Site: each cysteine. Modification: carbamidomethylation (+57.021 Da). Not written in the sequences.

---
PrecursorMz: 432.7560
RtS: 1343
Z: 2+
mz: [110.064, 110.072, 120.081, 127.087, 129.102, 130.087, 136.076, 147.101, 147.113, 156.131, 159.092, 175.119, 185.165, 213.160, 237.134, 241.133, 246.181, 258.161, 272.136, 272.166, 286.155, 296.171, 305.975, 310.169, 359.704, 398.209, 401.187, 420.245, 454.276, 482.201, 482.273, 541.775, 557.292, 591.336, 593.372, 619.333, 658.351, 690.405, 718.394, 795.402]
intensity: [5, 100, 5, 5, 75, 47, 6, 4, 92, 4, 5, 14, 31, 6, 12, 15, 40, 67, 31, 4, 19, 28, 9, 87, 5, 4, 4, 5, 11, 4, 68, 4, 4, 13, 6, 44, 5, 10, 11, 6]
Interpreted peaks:
y(1) +K	147.11
y(2) +V	246.18
y(5) +PLH	593.37
b(2) +RD	272.14
b(4) +PL	482.27
b(5) +H	619.33
b(5)++	310.17
b(6) +V	718.39
b(6)++	359.70
y(1)-H2O	129.10
y(1)-NH3	130.09
a(4)	454.28
a(5)	591.34
a(6)	690.41
internal-HV	237.13
imm(H)	110.07
Top candidate: RDPLHVK
Probability: 0.85
PTMs: none
Elemental formula: C38H65N13O10
Theoretical neutral mass: 863.4977 Da
Matched intensity: 71%
Cleavages seen: 4 of 6
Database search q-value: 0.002
Stretches of unproven order: R1-D2, P3-L4

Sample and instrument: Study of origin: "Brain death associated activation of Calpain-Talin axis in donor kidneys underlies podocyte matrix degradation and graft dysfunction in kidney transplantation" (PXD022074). Taxon: Homo sapiens. The sample: run type: fraction series; material: kidney cortex biopsy, pooled; fraction: gel slice 16. Cleavage enzyme: trypsin. Measurements were performed with Q Exactive HF as the instrument.